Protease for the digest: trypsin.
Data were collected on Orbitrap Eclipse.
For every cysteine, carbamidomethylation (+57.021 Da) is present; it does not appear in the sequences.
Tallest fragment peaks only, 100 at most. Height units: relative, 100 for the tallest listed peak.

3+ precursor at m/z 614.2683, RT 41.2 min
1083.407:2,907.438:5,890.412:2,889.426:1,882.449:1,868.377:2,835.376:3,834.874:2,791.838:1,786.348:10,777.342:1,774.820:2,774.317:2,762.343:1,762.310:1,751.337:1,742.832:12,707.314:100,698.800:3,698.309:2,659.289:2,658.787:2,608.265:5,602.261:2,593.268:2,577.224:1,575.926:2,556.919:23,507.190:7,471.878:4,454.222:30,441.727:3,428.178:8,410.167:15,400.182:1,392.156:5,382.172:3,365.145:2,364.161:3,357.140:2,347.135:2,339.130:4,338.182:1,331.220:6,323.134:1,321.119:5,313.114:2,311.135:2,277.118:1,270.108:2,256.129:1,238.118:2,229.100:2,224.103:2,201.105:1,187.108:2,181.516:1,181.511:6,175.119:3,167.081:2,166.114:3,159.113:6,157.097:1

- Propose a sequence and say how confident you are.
  DGPSAPMYDPNSYDRR (0.99)

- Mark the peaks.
  y11^2: 707.314
y7^2: 454.222
y14^3: 556.919
b5-H2O: 410.167
y12^2: 742.832
y13^2: 786.348
b5: 428.178
internal PMYD: 507.190
y2: 331.220
y7: 907.438
precursor-H2O^3: 608.265
b4-H2O: 339.130
y14^2+i: 835.376
y1: 175.119
y11-NH3^2: 698.800
y2^2: 166.114
y10^2+i: 659.289
internal PSA-H2O: 238.118
y15^3: 575.926
internal NSY: 365.145
y10^2: 658.787
y14^2: 834.874
y11-H2O^2: 698.309
y9^2: 593.268
b4: 357.140
internal PM: 229.100
y7-NH3: 890.412
internal NSY-H2O: 347.135
b3: 270.108
internal PM-CO: 201.105
y13-H2O^2: 777.342
y7-H2O: 889.426
internal PSA: 256.129
internal PNSYD: 577.224
a5: 400.182